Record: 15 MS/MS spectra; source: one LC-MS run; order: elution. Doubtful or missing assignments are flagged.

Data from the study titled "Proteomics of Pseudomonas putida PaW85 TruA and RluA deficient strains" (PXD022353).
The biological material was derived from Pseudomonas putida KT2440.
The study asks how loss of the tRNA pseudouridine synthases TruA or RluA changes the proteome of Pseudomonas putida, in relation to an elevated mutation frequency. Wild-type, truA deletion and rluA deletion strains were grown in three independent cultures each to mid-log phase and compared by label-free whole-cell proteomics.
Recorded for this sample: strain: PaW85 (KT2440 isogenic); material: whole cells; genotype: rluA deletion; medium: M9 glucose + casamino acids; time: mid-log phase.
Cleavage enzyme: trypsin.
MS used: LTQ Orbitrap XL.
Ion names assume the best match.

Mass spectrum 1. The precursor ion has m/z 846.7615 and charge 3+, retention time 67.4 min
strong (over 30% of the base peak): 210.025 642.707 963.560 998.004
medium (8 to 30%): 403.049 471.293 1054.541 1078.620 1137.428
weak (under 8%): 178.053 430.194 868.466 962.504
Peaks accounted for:
y9 868.466
y20 2+ 998.004
y21 2+ +I 1054.541
b5 430.194
Shortlist:
  ATDAAIAQEEADRKGAAPAGQPAATR as its M+1 isotope 0.60

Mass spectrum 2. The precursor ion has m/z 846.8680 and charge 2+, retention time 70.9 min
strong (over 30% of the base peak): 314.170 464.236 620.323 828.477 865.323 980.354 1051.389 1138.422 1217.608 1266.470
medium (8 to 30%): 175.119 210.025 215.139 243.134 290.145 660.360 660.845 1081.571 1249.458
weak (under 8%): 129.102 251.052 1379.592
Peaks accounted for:
y1 +R 175.119
y2 +D 290.145
y8 865.323
y9 +N[Deamidated] 980.354
y10 +A 1051.389
y11 +S 1138.422
y12 +Q 1266.470
b2 +EL 243.134
b3 +A 314.170
y12-NH3 1249.458
a2 215.139
Shortlist:
  ELALQSAN[Deamidated]GSNSDDDR 0.99

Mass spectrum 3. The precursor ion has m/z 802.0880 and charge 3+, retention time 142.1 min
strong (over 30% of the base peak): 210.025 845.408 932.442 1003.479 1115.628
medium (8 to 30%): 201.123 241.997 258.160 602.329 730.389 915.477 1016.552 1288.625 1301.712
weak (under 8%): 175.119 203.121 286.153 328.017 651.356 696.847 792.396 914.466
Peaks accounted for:
y1 +R 175.119
y5 602.329
y7 +GA 730.389
y8 +N[Deamidated] 845.408
y9 +S 932.442
y10 +A 1003.479
y12 +WV 1288.625
b10 1016.552
b11 +V 1115.628
b12 +W 1301.712
b12 2+ 651.356
y2-NH3 286.153
Shortlist:
  AVALEPAHQVVWVASN[Deamidated]GAEAVQR as its M+1 isotope 0.90

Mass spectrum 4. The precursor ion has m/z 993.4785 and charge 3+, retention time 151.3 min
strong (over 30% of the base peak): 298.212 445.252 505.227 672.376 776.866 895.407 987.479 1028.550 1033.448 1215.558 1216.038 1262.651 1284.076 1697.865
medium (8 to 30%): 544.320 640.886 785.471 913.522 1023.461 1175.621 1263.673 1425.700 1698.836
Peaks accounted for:
y4 445.252
y5 +V 544.320
y6 +Q 672.376
y7 +L 785.471
y8 +Q 913.522
y9 +D 1028.550
y10 +F 1175.621
y11 +S 1262.651
y12 +Y 1425.700
y21 2+ 1215.558
y22 2+ +H 1284.076
b3 +LAL 298.212
b14 2+ 776.866
prec-NH3 3+ 987.479
Shortlist:
  LALIHEDRDGNSAC[Carbamidomethyl]YSFDQLQVQAAR as its M+1 isotope 0.90

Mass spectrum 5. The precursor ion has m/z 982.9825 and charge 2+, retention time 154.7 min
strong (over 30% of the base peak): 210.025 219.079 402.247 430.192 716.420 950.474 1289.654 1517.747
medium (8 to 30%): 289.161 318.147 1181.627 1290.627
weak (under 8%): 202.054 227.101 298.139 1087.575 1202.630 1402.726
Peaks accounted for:
y2 +NR 289.161
y3 +L 402.247
y5 +WK 716.420
y8 +EEI 1087.575
y9 +D 1202.630
y10 +S 1289.654
y11 +L 1402.726
y12 +D 1517.747
b2 +AM[Oxidation] 219.079
b3 +V 318.147
prec-CH4SO 2+ 950.474
Shortlist:
  AM[Oxidation]VEDLSDEEIWKLNR as its M+1 isotope 0.90

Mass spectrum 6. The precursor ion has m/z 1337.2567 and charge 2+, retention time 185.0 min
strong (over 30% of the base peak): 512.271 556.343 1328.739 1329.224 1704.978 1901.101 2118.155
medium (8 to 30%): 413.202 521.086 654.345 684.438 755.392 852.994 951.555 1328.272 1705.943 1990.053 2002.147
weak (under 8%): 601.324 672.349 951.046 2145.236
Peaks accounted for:
y5 556.343
y6 +K 684.438
y15 1704.978
y15 2+ 852.994
y17 +PV 1901.101
y17 2+ 951.046
y18 +T 2002.147
b6 601.324
b7 +A 672.349
b19 1990.053
b20 +K 2118.155
b4-H2O 413.202
b5-H2O 512.271
b7-H2O 654.345
b8-H2O 755.392
prec-NH3 2+ 1328.739
Shortlist:
  DTLTVAATPVPHAEILNFVKPQLAK 0.90

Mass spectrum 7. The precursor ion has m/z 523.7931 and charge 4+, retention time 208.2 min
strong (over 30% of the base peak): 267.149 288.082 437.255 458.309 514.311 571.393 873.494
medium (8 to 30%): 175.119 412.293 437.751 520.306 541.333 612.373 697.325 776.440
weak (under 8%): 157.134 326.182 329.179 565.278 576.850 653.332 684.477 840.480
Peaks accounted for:
y3 +HIG 326.182
y6 +DQQ 697.325
b4 412.293
b5 +E 541.333
b6 +A 612.373
b8 +LD 840.480
b10 2+ +KA 520.306
b11 2+ +I 576.850
y5-NH3 565.278
Shortlist:
  KGLLEALDKAIELDQQHIG as its M+1 isotope 0.90

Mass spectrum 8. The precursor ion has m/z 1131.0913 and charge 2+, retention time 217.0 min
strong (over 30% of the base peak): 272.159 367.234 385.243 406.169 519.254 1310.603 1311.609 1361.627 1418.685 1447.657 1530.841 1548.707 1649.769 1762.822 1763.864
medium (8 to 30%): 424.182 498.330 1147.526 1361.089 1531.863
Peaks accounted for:
y9 1147.526
y10 +Y 1310.603
y11 +H 1447.657
y12 +T 1548.707
y13 +T 1649.769
y14 +L 1762.822
b3 +GIT 272.159
b4 +I 385.243
b5 +I 498.330
b4-H2O 367.234
y10 M+1 1311.609
Shortlist:
  GITIILTTHYLEEAEQLC[Carbamidomethyl]R as its M+1 isotope 0.90

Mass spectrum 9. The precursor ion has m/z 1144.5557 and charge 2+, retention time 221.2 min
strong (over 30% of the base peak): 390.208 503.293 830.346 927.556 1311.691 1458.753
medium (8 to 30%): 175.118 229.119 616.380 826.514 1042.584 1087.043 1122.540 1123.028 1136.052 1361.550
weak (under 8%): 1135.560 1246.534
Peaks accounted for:
y1 +R 175.118
y4 +GSA 390.208
y5 +I 503.293
y6 +I 616.380
y8 +PI 826.514
y9 +T 927.556
y10 +D 1042.584
y13 +PGD 1311.691
y14 +F 1458.753
y20 2+ 1087.043
b2 +DL 229.119
b7 830.346
b11 1246.534
b12 +D 1361.550
prec-H2O 2+ 1135.560
prec-NH3 2+ 1136.052
Shortlist:
  DLLSTYDFPGDDTPIIIGSAR + a sodium ion in place of a proton (+21.982 Da) (site open) 0.90

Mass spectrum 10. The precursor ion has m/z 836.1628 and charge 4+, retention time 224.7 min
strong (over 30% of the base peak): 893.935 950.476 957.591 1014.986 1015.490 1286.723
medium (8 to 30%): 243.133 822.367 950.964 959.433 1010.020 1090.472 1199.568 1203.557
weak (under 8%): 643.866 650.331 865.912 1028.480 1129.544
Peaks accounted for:
y5 650.331
y7 +GD 822.367
y8 +H 959.433
y9 +M 1090.472
y10 +L 1203.557
y16 2+ 893.935
y17 2+ +L 950.476
y18 2+ +E 1014.986
b12 1199.568
int. IE 243.133
y18 2+ M+1 1015.490
Shortlist:
  AAGC[Carbamidomethyl]TLLNDPSVIELGGEQVLLMHGDTLC[Carbamidomethyl]TR as its M+1 isotope 0.90

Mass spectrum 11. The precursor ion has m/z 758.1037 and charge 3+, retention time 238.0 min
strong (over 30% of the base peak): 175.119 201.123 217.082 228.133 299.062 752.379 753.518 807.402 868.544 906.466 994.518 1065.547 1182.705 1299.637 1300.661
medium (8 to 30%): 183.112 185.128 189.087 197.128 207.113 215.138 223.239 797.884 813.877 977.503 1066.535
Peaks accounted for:
y7 753.518
y8 +D 868.544
y11 +SNI 1182.705
b8 807.402
b9 +V 906.466
b10 +A 977.503
Shortlist:
  GHILEGQ[Deamidated]AVALSNIDPVIALIK 0.80

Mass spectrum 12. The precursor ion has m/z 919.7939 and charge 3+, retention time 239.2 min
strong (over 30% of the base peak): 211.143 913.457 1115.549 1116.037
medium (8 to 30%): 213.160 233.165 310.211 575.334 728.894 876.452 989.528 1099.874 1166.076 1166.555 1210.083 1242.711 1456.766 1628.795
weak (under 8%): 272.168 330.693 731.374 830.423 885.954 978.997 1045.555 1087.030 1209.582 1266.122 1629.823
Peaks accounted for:
y5 2+ 330.693
y14 2+ 885.954
y15 2+ +W 978.997
y17 2+ +SE 1087.030
y18 2+ +G 1115.549
y19 2+ +T 1166.076
y20 2+ +S 1209.582
y21 2+ +I 1266.122
prec-H2O 3+ 913.457
int. PI 211.143
y20 2+ M+1 1210.083
Shortlist:
  QPISTGSEWTFELIQTYDREISR as its M+1 isotope 0.90

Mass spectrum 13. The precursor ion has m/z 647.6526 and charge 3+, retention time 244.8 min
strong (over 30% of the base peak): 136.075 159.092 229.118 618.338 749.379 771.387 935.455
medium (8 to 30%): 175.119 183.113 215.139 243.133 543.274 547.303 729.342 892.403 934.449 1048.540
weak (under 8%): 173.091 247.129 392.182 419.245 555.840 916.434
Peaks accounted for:
y1 +R 175.119
y3 +ML 419.245
y4 +Q 547.303
y5 +A 618.338
y6 +M 749.379
y7 +W 935.455
y8 +L 1048.540
b2 +LT 215.139
b7 729.342
b8 +Y 892.403
Y immonium 136.075
W immonium 159.092
Shortlist:
  LTGDVDQYLWMAQMLR as its M+1 isotope 0.99

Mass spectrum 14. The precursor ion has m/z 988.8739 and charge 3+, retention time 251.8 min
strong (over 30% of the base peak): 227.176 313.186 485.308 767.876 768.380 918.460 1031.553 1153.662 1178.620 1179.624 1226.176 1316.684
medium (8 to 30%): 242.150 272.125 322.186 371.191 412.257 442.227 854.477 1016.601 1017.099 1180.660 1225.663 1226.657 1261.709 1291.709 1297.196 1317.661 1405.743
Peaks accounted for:
y8 918.460
y9 +L 1031.553
y10 +F 1178.620
y11 +I 1291.709
y12 +N 1405.743
y22 2+ 1225.663
b3 +AVA 242.150
b4 +E 371.191
b5 +A 442.227
b14 1316.684
int. AEA 272.125
y10 M+1 1179.624
Shortlist:
  AVAEAAGGSFKDIVKLNIFLTDLSHFAK as its M+2 isotope 0.85

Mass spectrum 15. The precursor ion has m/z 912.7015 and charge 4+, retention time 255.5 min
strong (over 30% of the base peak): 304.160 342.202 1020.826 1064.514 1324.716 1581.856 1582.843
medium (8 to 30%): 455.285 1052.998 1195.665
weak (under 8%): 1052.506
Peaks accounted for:
y2 +ER 304.160
y18 2+ 1052.506
y26 3+ 1020.826
y27 3+ +M 1064.514
b3 +DLL 342.202
b4 +L 455.285
Shortlist:
  DLLLMPDQMMLQIHESIGHPLEMDRILGDER as its M+2 isotope 0.55